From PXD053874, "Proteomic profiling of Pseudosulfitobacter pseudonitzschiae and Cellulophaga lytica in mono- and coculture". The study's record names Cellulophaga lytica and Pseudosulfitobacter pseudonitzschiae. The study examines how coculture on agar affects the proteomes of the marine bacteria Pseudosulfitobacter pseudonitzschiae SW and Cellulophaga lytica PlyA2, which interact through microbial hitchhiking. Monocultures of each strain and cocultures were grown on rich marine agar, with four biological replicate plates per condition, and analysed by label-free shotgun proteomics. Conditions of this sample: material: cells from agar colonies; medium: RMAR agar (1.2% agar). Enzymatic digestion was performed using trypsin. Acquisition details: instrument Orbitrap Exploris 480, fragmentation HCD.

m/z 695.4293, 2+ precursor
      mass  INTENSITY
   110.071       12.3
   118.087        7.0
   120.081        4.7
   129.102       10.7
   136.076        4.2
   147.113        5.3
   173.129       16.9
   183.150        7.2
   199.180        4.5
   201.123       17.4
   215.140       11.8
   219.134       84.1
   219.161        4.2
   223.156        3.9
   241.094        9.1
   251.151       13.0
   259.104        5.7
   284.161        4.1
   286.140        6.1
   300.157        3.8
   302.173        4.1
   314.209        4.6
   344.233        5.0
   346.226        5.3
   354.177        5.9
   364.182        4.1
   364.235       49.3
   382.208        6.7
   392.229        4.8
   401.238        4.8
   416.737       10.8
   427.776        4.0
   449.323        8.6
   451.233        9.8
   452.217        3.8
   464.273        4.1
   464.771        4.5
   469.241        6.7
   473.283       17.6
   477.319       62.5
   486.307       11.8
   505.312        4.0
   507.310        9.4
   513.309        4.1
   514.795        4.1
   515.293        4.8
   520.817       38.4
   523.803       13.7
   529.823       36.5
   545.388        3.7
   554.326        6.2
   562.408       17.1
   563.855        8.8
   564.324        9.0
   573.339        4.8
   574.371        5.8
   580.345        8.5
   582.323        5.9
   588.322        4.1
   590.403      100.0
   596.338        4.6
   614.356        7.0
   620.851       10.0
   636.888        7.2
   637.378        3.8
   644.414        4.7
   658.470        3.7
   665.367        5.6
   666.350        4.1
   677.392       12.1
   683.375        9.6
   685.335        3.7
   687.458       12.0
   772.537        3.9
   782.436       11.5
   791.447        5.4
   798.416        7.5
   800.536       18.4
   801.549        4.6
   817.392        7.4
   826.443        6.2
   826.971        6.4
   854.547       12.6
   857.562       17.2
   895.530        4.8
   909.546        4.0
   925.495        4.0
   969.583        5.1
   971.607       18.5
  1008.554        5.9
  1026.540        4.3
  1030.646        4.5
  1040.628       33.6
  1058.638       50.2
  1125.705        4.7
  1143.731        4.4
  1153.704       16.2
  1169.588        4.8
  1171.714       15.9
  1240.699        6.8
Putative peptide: LLHLLPIGNSLTV
Confidence: confident, 99%
Runners-up: none in contention
Chemical formula: C65H112N16O17 | Monoisotopic mass: 1388.8391 Da | Mass error: +3.5 ppm | Share of listed intensity explained: 67% | Organism: Cellulophaga lytica | Measured neutral mass: 1388.844 Da
Explained peaks: 110.071: H immonium | 118.087: y(1) | 199.180: a(2) | 201.123: y(2)-H2O | 215.140: int LT | 219.134: y(2) | 223.156: int LH-CO | 241.094: int GNS-H2O | 251.151: int LH | 259.104: int GNS | 284.161: int SLT-H2O | 302.173: int SLT | 314.209: y(3)-H2O | 344.233: b(6)(2+) | 346.226: b(3)-H2O | 364.235: b(3) | 382.208: int PIGN | 401.238: y(4)-H2O | 449.323: a(4) | 469.241: int PIGNS | 477.319: b(4) | 486.307: b(9)(2+) | 520.817: b(10)-H2O(2+) | 529.823: b(10)(2+) | 562.408: a(5) | 573.339: y(11)-H2O(2+) | 582.323: int PIGNSL | 590.403: b(5) | 636.888: b(12)(2+) | 687.458: b(6) | 782.436: y(8)-H2O | 800.536: b(7) | 857.562: b(8) | 895.530: y(9)-H2O | 971.607: b(9) | 1030.646: a(10) | 1040.628: b(10)-H2O | 1058.638: b(10) | 1143.731: a(11) | 1153.704: b(11)-H2O | 1171.714: b(11)
Another precursor seems to contribute: SREPQSILEEVNDLWNR, 3+, precursor 695.68. Ions: 588.322: y(4) | 798.416: b(7) | 817.392: y(6) | 1169.588: b(10)